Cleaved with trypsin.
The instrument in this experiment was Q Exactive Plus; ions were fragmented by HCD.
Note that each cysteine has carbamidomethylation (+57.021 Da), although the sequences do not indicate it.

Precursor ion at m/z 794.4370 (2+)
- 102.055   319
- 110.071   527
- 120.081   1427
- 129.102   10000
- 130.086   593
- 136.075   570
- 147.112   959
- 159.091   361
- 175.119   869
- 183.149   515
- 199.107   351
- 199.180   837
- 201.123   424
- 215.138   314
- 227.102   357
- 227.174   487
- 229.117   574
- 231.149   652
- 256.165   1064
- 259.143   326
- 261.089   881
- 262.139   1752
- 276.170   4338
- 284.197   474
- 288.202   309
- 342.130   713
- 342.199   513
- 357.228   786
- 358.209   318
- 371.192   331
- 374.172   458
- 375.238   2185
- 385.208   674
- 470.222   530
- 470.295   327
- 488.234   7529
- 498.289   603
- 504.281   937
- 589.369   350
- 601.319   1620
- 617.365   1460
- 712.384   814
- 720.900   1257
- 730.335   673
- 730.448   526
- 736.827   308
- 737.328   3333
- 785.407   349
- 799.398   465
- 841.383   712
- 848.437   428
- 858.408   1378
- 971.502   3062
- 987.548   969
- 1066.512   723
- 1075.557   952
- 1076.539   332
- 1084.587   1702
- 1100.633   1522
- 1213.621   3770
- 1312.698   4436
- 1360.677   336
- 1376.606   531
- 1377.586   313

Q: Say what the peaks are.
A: 147.11 (y1 +K), 262.14 (y2 +D), 488.23 (y4 +PE), 601.32 (y5 +L), 971.50 (y8 +IQE), 1084.59 (y9 +I), 1213.62 (y10 +E), 1312.70 (y11 +V), 720.90 (y12++ +K), 276.17 (b2 +FK), 375.24 (b3 +V), 504.28 (b4 +E), 617.37 (b5 +I), 730.45 (b6 +I), 987.55 (b8 +QE), 1100.63 (b9 +L), 129.10 (y1-H2O), 130.09 (y1-NH3), 470.22 (y4-H2O), 259.14 (b2-NH3), 357.23 (b3-H2O), 358.21 (b3-NH3), 589.37 (a5), 199.11 (int PE-CO), 199.18 (int II-CO), 201.12 (int VE-CO), 227.10 (int PE), 227.17 (int II), 229.12 (int VE), 342.13 (int PED), 342.20 (int VEI), 371.19 (int IQE), 470.30 (int KVEI), 102.06 (imm. E), 120.08 (imm. F)

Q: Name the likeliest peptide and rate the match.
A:
- FKVEIIQELPEDK	secure

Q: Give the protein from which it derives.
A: threonine--tRNA ligase (Mp_1g23020, A0AAF6ATB1), residues 242 to 254 (not unique: other genes encoding it, 1).

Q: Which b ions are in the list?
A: b2, b3, b4, b5, b6, b8 and b9.

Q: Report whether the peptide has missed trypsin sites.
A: Yes: after K2 (1 in all).